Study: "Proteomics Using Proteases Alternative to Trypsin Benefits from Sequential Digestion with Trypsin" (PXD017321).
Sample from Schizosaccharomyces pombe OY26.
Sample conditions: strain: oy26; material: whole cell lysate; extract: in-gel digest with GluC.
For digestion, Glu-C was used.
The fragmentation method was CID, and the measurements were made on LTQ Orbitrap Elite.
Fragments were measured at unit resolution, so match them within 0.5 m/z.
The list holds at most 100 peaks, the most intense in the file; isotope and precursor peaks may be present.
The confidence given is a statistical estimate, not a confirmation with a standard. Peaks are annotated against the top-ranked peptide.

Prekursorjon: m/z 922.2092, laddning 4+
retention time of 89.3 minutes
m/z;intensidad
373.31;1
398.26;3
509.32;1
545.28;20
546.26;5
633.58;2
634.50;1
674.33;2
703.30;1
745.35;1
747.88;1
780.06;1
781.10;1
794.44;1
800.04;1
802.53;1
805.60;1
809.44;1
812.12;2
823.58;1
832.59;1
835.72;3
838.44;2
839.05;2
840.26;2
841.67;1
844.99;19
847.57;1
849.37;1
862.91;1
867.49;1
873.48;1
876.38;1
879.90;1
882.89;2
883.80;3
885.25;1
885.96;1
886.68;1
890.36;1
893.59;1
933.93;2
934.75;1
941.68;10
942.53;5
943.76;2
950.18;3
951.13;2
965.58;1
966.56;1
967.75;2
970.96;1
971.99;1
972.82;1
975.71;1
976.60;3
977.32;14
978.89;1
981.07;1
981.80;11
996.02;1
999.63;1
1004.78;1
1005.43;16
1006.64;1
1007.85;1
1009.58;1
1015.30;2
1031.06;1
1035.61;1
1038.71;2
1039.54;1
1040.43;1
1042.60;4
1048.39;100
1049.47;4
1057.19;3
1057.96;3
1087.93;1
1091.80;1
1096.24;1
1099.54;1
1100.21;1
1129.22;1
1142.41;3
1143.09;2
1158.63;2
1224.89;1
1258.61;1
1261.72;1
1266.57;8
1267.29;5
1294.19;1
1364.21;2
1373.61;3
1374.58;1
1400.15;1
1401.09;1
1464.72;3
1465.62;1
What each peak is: y5 545.28 | y24+++ 883.80 | b20++ 1057.19 | b25-H2O++ 1364.21 | b18-H2O++ or y9 941.68 | y5 isotope 546.26
Interpretation: TIPDKQLAAVFHTHGGPENVKFEEVPVAEPGQDE [highly likely]
PTMs: none; Precursor error: +0.5 ppm; Matched intensity: 13%; Bonds covered: 3 of 33; From protein: Alcohol dehydrogenase (adh1, P00332); Position in protein: 2-35; Taxon: Schizosaccharomyces pombe; Neutral mass: 3684.808 Da; Order not fixed by the main ion series: T1-V10, F11-V20, K21-E29, P30-E34